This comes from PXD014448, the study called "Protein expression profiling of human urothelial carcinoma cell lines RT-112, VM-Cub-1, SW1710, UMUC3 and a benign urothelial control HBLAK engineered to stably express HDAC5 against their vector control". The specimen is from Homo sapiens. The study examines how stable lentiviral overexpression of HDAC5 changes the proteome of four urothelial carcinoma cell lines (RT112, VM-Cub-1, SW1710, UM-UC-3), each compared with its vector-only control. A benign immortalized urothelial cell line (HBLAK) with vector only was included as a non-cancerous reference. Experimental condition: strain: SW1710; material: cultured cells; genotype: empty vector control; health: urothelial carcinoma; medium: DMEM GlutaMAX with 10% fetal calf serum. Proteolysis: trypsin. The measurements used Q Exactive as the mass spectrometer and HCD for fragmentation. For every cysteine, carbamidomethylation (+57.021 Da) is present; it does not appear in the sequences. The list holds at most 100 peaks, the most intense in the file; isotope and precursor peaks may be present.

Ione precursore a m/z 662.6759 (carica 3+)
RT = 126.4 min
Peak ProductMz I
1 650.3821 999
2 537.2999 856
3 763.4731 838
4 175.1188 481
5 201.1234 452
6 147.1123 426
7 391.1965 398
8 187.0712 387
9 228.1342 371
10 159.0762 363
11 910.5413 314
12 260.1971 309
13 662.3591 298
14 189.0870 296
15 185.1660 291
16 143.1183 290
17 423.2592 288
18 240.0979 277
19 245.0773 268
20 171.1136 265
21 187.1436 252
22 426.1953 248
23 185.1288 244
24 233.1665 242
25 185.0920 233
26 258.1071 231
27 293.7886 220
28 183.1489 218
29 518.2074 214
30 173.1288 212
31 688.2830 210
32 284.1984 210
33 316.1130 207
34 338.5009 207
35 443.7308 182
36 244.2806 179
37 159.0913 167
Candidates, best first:
* STTTAEDIEQFLLNYLK 0.99
Monoisotopic mass: 1984.9993 Da
Backbone bonds with an ion: 8 of 16
Organism: Homo sapiens
Order taken from the database: S1-T2, T3-Q10
Fragment annotation:
650.38: y5
537.30: y4
763.47: y6
147.11: y1
391.20: internal-LNY
910.54: y7
260.20: y2
189.09: b2
423.26: y3
688.28: b7-H2O
316.11: internal-AED